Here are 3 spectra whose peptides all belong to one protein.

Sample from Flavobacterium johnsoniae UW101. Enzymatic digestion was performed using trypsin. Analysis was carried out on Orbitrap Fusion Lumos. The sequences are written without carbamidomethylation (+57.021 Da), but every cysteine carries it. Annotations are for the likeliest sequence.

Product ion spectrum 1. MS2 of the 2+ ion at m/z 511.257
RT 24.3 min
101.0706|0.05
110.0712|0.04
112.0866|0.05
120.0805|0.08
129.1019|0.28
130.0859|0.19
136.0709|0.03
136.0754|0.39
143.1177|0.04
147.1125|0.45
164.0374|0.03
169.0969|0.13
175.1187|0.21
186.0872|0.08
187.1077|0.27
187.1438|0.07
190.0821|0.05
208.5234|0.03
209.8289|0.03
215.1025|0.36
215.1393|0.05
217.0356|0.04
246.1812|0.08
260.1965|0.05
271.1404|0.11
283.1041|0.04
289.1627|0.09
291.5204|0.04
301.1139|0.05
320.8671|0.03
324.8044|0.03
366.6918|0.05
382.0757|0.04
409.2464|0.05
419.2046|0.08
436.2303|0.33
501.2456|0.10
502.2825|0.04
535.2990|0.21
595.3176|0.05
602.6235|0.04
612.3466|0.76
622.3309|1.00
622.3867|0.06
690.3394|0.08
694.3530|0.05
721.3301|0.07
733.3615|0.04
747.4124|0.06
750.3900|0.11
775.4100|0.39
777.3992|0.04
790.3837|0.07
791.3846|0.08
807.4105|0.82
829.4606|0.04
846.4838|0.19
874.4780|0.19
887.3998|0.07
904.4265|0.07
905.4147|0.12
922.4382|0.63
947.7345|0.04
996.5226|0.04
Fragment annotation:
m/z 101.0706: immonium Q
m/z 112.0866: immonium R-NH3
m/z 120.0805: immonium F
m/z 175.1187: y1
m/z 186.0872: GQ internal
m/z 187.1077: a2
m/z 215.1025: b2
m/z 289.1627: y2
m/z 301.1139: DGQ internal
m/z 366.6918: y6-H2O++
m/z 419.2046: y3-NH3
m/z 436.2303: y3
m/z 535.2990: y4
m/z 622.3309: y5
m/z 750.3900: y6
m/z 790.3837: y7-NH3
m/z 807.4105: y7
m/z 904.4265: y8-H2O
m/z 905.4147: y8-NH3
m/z 922.4382: y8
Ranked matches:
1. VDGQSVFNR	99%

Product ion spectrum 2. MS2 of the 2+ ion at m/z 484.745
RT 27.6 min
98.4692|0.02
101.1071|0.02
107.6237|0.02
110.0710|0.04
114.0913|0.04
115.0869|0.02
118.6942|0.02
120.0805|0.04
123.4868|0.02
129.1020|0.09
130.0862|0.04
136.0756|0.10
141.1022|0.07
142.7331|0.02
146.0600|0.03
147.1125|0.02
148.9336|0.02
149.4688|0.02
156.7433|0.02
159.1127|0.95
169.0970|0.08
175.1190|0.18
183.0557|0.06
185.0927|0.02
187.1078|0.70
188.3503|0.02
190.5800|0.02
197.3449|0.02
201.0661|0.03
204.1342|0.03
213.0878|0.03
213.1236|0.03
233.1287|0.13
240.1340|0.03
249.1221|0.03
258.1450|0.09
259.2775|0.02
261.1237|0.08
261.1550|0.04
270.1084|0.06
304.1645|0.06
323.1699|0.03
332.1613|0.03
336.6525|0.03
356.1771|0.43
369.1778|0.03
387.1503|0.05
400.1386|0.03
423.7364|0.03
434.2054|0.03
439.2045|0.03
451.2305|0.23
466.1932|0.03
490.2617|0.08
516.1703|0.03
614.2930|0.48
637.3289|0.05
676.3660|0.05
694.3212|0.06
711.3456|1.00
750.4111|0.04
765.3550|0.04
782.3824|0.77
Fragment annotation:
m/z 120.0805: immonium F
m/z 136.0756: immonium Y
m/z 159.1127: a2
m/z 169.0970: b2-H2O
m/z 175.1190: y1
m/z 187.1078: b2
m/z 233.1287: PY-CO internal
m/z 240.1340: b3-H2O
m/z 258.1450: b3
m/z 261.1237: PY internal
m/z 304.1645: y2
m/z 332.1613: APY internal
m/z 356.1771: y5++
m/z 434.2054: y3-NH3
m/z 451.2305: y3
m/z 614.2930: y4
m/z 694.3212: y5-NH3
m/z 711.3456: y5
m/z 765.3550: y6-NH3
m/z 782.3824: y6
Ranked matches:
1. SVAPYFER	99%

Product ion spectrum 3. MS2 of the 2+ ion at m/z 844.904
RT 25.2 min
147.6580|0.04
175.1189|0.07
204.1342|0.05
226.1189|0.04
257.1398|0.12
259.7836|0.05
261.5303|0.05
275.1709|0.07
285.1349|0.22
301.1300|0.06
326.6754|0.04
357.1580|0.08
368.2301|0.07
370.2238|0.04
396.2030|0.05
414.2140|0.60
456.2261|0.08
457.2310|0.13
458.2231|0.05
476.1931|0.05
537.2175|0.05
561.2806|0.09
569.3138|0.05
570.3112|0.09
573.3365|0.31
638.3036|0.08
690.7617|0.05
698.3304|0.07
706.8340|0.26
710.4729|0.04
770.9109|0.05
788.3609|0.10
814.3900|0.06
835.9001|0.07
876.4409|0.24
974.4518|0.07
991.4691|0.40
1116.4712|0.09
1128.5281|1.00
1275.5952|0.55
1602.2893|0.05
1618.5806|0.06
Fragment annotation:
m/z 175.1189: y1
m/z 257.1398: HF-CO internal
m/z 285.1349: HF internal
m/z 301.1300: YH internal
m/z 368.2301: y3-NH3
m/z 396.2030: b3-H2O
m/z 414.2140: b3
m/z 537.2175: HFHD internal
m/z 561.2806: b4
m/z 573.3365: y5
m/z 638.3036: y11++
m/z 706.8340: y12++
m/z 788.3609: y13++
m/z 835.9001: parent-H2O++
m/z 876.4409: y8
m/z 974.4518: y9-NH3
m/z 991.4691: y9
m/z 1116.4712: b9
m/z 1128.5281: y10
m/z 1275.5952: y11
Ranked matches:
1. IYHFHDTSDTSPLR	99%

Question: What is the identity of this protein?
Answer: ATPase-like protein (Fjoh_3708, A5FDJ0).

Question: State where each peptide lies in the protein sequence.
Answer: IYHFHDTSDTSPLR (156-169), SVAPYFER (211-218), VDGQSVFNR (327-335).

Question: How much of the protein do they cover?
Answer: The peptides include 31 of the 364 residues of the protein (9%).